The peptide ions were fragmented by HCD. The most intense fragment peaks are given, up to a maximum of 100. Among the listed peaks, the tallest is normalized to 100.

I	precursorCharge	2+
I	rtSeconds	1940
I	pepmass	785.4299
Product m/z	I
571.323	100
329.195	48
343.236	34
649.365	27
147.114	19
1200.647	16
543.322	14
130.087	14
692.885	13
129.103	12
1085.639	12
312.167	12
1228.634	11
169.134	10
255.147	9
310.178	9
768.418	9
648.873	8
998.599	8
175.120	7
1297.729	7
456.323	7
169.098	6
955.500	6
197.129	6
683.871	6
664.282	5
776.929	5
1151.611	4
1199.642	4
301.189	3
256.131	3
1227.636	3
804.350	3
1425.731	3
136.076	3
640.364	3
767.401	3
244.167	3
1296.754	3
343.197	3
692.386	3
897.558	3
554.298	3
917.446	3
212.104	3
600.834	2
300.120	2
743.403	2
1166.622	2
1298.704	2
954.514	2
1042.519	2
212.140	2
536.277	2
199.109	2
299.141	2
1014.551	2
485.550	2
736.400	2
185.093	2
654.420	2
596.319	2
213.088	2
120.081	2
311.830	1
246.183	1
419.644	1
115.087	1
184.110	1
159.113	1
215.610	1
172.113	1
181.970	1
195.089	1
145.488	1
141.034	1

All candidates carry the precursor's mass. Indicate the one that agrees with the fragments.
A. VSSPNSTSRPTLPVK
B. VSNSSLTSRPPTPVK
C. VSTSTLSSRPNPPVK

Option A: VSSPNSTSRPTLPVK. b and y ions matched in the spectrum: 12 for A, 5 for B and 5 for C.

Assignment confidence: good, 90%
Ions assigned:
y3: 343.236
y1: 147.114
y10^2: 543.322
y1-17: 130.087
y1-18: 129.103
y10: 1085.639
y12^2: 648.873
y9: 998.599
y4: 456.323
b2-18: 169.098
y13-17^2: 683.871
p-17^2: 776.929
a12: 1199.642
b3-18: 256.131
b12: 1227.636
y12-17^2: 640.364
y13^2: 692.386
y8: 897.558
y6: 654.420
y2: 246.183
a2: 159.113